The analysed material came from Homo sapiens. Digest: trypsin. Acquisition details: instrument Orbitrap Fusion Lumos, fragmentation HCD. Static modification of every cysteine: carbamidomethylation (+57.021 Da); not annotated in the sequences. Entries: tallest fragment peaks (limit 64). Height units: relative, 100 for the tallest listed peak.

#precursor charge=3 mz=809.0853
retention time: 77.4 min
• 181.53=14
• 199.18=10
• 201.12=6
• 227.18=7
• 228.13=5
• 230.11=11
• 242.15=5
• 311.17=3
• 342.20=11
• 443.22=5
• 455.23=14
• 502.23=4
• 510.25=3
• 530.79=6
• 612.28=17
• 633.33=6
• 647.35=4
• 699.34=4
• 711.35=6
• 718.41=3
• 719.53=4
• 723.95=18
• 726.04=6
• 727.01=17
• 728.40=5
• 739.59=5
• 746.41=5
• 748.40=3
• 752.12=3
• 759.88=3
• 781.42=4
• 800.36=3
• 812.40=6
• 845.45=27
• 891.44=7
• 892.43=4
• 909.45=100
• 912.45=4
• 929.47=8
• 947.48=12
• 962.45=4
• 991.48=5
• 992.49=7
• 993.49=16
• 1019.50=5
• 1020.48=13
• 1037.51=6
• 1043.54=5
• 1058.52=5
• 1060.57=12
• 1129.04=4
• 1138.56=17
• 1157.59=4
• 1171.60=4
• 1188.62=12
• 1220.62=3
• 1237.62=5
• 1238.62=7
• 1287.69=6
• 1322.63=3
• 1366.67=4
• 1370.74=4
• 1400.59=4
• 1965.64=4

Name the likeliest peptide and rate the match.
LLDFGSLSNLQVTQPTVGM[Oxidation]NFK
Certainty: 99%

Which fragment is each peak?
199.18: a2, 201.12: internal SL, 227.18: b2, 228.13: internal NL, 230.11: internal TQ, 242.15: internal LQ, 342.20: b3, 443.22: internal SNLQ, 455.23: y8++, 510.25: y9-H2O++, 612.28: y5, 633.33: b6, 647.35: y6-CH4SO, 711.35: y6, 718.41: a7, 728.40: b7-H2O, 746.41: b7, 748.40: y7-CH4SO, 812.40: y7, 845.45: y8-CH4SO, 891.44: y8-H2O, 909.45: y8, 929.47: b9-H2O, 947.48: b9, 1019.50: y9-H2O, 1020.48: y9-NH3, 1037.51: y9, 1043.54: b10-NH3, 1060.57: b10, 1138.56: y10, 1171.60: b11-NH3, 1188.62: b11, 1237.62: y11, 1287.69: b12, 1370.74: b13-H2O